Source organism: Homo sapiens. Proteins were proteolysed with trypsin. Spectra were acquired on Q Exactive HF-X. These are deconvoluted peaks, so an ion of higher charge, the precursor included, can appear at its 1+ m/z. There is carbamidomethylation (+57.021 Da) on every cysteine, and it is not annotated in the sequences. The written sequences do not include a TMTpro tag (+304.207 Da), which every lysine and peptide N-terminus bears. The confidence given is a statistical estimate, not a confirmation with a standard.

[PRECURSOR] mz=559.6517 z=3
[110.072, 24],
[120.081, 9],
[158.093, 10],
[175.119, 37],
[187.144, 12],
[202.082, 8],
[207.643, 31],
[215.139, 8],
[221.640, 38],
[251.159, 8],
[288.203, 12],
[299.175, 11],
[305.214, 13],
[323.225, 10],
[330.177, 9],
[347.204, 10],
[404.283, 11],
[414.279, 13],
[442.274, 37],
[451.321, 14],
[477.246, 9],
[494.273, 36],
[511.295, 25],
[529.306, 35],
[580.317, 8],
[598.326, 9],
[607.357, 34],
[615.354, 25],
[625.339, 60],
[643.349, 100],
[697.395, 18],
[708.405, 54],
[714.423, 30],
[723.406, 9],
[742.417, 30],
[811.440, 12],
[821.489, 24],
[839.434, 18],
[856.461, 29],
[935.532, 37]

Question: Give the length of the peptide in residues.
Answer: The peptide has 12 residues.

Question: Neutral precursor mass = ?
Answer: 1675.933 Da, obtained as 3 × (m/z − 1.00728).

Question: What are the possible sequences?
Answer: HSNVNLTIFTAR
Est. probability: 0.99

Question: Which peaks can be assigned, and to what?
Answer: imm. H 110.072, imm. F 120.081, y1-17 158.093, y1 175.119, int LT-28 187.144, int SN 202.082, int LT 215.139, b1(2+) 221.640, cleaved tag 305.214, y3-17 330.177, y3 347.204, a1 414.279, b1 442.274, y4-17 477.246, y4 494.273, b2-18 511.295, b2 529.306, y5 607.357, a3 615.354, b3-18 625.339, b3 643.349, y6 708.405, a4 714.423, b4 742.417, y7 821.489, b5-17 839.434, b5 856.461, y8 935.532

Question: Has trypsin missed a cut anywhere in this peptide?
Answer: Zero.

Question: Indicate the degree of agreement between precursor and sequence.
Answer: The error is +0.1 ppm, given a calculated m/z of 559.6516.

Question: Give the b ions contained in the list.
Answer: b1, b2, b3, b4 and b5.

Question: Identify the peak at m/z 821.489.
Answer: The identity of the m/z 821.489 peak is y7: the last 7 residues (LTIFTAR), charge 1+.